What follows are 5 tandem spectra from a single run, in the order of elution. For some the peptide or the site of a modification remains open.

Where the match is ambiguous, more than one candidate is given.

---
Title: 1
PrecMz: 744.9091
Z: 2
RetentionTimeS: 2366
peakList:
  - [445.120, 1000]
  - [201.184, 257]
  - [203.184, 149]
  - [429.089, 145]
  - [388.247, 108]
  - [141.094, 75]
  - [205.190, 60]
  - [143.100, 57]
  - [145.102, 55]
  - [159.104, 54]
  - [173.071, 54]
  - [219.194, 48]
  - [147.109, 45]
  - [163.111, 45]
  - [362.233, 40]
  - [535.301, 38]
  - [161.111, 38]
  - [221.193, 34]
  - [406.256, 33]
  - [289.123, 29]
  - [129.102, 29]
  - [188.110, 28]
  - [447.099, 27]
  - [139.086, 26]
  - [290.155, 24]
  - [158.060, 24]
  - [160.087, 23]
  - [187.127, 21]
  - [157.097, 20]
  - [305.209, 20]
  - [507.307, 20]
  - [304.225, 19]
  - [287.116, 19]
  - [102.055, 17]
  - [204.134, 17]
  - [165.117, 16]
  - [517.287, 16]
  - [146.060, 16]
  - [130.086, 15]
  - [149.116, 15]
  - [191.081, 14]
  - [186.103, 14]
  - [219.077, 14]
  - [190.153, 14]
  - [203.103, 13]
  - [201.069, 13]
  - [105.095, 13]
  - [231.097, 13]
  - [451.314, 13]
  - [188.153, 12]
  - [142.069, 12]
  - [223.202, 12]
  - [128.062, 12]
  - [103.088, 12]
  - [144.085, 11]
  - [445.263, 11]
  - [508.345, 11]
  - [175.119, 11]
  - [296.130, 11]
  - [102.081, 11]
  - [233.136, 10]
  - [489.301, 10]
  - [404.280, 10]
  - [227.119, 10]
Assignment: none found

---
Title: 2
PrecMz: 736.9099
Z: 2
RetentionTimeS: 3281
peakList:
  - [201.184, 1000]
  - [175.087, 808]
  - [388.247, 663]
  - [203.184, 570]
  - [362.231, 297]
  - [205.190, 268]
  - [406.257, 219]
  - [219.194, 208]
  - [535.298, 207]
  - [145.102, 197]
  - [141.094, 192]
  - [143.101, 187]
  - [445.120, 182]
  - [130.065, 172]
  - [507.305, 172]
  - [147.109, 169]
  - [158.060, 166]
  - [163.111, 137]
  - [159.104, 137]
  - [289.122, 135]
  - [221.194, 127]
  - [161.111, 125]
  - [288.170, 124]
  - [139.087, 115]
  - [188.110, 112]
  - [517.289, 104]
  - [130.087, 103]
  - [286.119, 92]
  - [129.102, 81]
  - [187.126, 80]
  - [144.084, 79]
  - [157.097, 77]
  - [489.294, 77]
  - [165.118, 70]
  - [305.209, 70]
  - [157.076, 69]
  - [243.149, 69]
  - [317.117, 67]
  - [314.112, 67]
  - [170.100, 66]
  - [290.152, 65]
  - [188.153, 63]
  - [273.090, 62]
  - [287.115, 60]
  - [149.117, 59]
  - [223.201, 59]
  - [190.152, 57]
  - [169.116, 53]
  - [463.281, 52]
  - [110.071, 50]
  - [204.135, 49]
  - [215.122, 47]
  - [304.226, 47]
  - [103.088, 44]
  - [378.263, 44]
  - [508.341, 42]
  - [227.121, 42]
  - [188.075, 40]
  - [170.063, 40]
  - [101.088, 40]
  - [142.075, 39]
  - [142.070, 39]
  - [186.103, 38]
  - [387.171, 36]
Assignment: unassigned

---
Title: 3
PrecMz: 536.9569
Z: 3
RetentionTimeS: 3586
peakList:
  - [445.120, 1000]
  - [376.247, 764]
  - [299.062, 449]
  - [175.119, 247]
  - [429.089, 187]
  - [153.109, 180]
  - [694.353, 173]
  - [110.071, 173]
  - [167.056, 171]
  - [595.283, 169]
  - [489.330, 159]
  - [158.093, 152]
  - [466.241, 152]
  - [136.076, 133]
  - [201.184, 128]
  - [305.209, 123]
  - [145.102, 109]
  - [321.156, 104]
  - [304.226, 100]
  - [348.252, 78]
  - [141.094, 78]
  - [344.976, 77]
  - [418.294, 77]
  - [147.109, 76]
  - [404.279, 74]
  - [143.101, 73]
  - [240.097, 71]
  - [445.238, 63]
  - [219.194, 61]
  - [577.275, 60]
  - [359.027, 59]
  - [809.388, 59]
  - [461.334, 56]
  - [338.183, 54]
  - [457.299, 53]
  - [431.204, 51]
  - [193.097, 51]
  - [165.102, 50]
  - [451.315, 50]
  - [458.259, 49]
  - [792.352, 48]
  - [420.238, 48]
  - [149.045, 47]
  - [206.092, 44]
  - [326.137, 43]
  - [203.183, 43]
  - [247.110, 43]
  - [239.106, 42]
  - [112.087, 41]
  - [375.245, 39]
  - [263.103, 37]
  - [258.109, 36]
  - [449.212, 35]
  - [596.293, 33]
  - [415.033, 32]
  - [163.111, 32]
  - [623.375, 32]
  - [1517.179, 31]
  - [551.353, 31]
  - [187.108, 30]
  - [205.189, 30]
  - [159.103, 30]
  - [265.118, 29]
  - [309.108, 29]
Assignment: not identified

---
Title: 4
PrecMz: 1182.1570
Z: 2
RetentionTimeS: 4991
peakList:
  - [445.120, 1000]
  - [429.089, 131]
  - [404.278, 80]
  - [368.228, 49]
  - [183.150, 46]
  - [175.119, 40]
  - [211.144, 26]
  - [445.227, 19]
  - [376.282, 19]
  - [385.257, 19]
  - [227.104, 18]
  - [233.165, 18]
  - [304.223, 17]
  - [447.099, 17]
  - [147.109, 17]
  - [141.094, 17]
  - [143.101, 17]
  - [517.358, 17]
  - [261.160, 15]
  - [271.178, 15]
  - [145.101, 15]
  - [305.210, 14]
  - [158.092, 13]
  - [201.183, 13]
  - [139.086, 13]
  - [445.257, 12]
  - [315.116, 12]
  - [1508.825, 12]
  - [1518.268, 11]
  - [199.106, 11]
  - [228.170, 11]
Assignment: unidentified

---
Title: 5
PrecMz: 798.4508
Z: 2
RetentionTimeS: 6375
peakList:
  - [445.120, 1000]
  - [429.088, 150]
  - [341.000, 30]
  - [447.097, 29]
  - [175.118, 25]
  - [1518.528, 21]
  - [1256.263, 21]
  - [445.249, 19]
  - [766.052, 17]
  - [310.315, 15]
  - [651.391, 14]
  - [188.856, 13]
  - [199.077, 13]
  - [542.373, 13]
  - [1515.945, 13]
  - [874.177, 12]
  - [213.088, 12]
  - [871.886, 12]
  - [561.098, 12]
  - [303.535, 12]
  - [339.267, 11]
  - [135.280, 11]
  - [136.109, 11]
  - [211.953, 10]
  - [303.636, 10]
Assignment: unknown

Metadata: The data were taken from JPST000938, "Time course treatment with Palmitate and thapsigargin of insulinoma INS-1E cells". Species sampled: Rattus rattus. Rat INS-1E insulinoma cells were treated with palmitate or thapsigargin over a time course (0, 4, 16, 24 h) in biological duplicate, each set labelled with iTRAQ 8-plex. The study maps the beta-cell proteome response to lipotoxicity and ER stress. Sample conditions: material: INS-1E insulinoma cells; strain: INS-1E. Digestion protease: trypsin. Instrument and fragmentation method: LTQ Orbitrap Velos, HCD.